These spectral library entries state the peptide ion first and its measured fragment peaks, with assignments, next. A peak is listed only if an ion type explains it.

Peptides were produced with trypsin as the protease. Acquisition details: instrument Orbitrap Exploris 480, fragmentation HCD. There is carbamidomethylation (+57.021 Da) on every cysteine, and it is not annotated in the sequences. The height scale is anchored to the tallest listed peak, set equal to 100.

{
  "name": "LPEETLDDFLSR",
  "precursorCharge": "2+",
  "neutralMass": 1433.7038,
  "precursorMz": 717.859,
  "peak_mz": [120.081, 173.128, 175.118, 183.149, 199.107, 201.123, 211.144, 227.102, 231.097, 262.151, 340.187, 356.145, 375.236, 457.193, 522.304, 570.275, 637.329, 652.311, 661.317, 752.358, 865.438, 966.489, 1077.523, 1095.530, 1206.568, 1224.571, 1321.621],
  "ab": [43, 9, 29, 30, 35, 10, 24, 57, 9, 10, 11, 34, 9, 10, 27, 8, 40, 34, 100, 52, 44, 77, 14, 87, 19, 92, 21],
  "annotation": ["F immonium", "internal LS-CO", "y1", "a2", "internal PE-CO", "internal LS", "b2", "internal PE", "internal ET", "y2", "b3", "internal PEE", "y3", "internal PEET", "y4", "b5", "y5", "y11-H2O++", "y11++", "y6", "y7", "y8", "y9-H2O", "y9", "y10-H2O", "y10", "y11"]
}
Probability correct: 99%

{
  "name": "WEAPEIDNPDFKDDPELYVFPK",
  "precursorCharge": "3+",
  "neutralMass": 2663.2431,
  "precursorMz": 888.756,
  "peak_mz": [120.081, 129.102, 136.075, 141.102, 147.113, 159.091, 169.097, 226.154, 227.103, 229.118, 244.165, 288.134, 298.140, 316.129, 340.186, 387.165, 391.233, 455.213, 569.256, 749.384, 760.035, 912.441, 992.543, 1026.500, 1027.002, 1139.544, 1175.068, 1222.591, 1497.768, 1709.849],
  "ab": [71, 47, 30, 13, 24, 75, 21, 17, 29, 24, 100, 43, 11, 88, 17, 37, 57, 18, 12, 13, 18, 19, 39, 15, 21, 61, 24, 19, 13, 23],
  "annotation": ["F immonium", "y1-H2O", "Y immonium", "internal AP-CO", "y1", "W immonium", "internal AP", "y2-H2O", "internal PE", "internal ID", "y2", "a2", "internal EAP", "b2", "internal PEI", "b3", "y3", "internal PEID", "internal PEIDN", "y12++", "y19+++", "y15++", "y8", "y17++", "y17++ iso1", "y19++", "y20++", "y10", "y12", "y14"]
}
Probability correct: 99%